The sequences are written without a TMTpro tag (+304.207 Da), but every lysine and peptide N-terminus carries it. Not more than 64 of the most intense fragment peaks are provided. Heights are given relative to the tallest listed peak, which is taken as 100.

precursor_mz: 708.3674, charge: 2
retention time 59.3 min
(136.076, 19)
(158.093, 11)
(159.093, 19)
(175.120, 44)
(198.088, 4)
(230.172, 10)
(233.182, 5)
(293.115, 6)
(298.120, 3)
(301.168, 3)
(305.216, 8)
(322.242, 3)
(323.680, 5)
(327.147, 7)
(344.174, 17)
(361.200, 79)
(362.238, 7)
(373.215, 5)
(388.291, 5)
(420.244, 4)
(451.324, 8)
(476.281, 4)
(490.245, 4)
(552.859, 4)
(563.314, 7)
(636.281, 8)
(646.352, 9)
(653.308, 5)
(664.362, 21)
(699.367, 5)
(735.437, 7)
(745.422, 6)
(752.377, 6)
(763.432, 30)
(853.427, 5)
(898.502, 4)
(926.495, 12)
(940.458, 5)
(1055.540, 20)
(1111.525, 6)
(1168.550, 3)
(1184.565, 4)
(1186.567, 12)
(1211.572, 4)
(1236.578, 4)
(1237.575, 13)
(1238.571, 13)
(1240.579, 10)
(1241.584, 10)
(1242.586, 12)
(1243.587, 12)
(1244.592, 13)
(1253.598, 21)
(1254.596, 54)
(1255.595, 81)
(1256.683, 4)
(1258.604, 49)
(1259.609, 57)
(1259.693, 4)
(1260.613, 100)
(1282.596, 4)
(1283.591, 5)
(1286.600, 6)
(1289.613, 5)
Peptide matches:
#1 GNSTVYEWR (very high)
Mods: only the fixed ones
Mass error: +2.6 ppm
Share of listed intensity explained: 38%
Backbone bonds with an ion: 8 of 8
Source protein: CDK5 regulatory subunit-associated protein 3 (Cdk5rap3, Q99LM2)
Residues: 233-241
Taxon: Mus musculus
Neutral mass: 1414.720 Da
Assigned peaks: 175.12 = y_1; 361.20 = y_2; 490.25 = y_3; 653.31 = y_4; 752.38 = y_5; 853.43 = y_6; 940.46 = y_7; 362.24 = b_1; 476.28 = b_2; 563.31 = b_3; 664.36 = b_4; 763.43 = b_5; 926.50 = b_6; 1055.54 = b_7; 158.09 = y_1-NH3; 344.17 = y_2-NH3; 636.28 = y_4-NH3; 646.35 = b_4-H2O; 745.42 = b_5-H2O; 735.44 = a_5; 898.50 = a_6; 699.37 = p-H2O 2+; 136.08 = immonium Y; 159.09 = immonium W; 305.22 = tag ion

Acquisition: Sample source (organism): Mus musculus. Sample conditions: run type: fraction series; material: cerebellum; fraction: 64. For digestion, trypsin was used. For these measurements the instrument was Orbitrap Exploris 480 and fragmentation was done by HCD.